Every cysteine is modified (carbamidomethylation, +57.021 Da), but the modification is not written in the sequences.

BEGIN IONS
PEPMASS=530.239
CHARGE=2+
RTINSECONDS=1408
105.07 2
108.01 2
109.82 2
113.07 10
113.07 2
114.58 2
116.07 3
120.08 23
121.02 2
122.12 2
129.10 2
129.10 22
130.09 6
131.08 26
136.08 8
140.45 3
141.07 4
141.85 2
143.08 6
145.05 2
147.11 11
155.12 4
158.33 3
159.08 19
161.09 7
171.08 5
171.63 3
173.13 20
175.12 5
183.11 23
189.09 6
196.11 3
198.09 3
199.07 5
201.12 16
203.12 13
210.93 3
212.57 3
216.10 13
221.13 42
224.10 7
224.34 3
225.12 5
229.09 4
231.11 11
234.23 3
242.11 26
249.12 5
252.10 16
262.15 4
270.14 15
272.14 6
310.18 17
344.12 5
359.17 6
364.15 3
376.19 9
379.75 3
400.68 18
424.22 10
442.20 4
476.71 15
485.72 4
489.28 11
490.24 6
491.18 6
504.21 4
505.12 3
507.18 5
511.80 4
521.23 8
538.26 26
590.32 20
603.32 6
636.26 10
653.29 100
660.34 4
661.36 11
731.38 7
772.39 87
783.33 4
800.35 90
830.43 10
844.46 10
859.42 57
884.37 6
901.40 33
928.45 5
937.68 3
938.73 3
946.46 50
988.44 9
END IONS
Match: ASTFDNNYK, confident, 99%
Elemental formula: C46H66N12O17
Monoisotopic mass: 1058.4669 Da
Share of listed intensity explained: 52%
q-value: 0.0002
From protein: GTP cyclohydrolase 1 (folE, A5FHM7)
Species: Flavobacterium johnsoniae
Observed mass: 1058.463 Da
Fragment matches: {"120.08": "Imm-F", "129.10": "y1-H2O", "130.09": "y1-NH3", "131.08": "a2", "136.08": "Imm-Y", "141.07": "b2-H2O", "147.11": "y1", "159.08": "b2", "161.09": "int(ST-CO)", "171.08": "int(ST-H2O)", "189.09": "int(ST)", "221.13": "int(TF-CO)", "229.09": "int(NN)", "231.11": "int(TF-H2O)", "242.11": "b3-H2O", "249.12": "int(TF)", "310.18": "y2", "344.12": "int(DNN)", "364.15": "int(TFD)", "400.68": "y6++", "424.22": "y3", "442.20": "y7-H2O++", "485.72": "y8-H2O++", "491.18": "int(FDNN)", "504.21": "b5-H2O", "507.18": "int(DNNY)", "521.23": "p-H2O++", "538.26": "y4", "636.26": "b6", "653.29": "y5", "783.33": "y6-NH3", "800.35": "y6", "884.37": "y7-NH3", "901.40": "y7", "988.44": "y8"}

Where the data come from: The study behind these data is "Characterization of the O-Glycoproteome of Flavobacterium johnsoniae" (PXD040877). The sample derives from Flavobacterium johnsoniae UW101. Sample conditions: strain: UW101; extract: SDS-PAGE gel bands, trypsin digest. Digestion: trypsin. Data acquired on Orbitrap Fusion Lumos.